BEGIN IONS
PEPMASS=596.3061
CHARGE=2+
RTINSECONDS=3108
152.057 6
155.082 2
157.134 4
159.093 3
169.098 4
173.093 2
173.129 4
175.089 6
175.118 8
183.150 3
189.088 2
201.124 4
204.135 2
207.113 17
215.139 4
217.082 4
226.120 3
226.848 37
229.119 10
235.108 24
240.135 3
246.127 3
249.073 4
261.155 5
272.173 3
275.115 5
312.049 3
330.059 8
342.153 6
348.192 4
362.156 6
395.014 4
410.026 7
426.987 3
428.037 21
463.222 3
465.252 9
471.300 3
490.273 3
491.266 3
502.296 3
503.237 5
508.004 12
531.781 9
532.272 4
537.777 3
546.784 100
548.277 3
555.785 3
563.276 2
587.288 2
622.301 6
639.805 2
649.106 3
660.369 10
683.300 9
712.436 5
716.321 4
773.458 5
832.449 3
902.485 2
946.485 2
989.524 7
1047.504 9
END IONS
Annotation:
660.37: y7
773.46: y8 +L
902.49: y9 +E
989.52: y10 +S
201.12: y2-NH3
175.09: a2
Proposed sequence: AMSELGLNASAK (low, 60%)
Observed mass: 1190.598 Da

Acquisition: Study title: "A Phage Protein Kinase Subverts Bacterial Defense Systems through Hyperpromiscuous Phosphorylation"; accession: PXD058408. Organism of origin: Escherichia coli. Recorded for this sample: material: cells. The proteins were cleaved with trypsin. How were the ions fragmented? By HCD.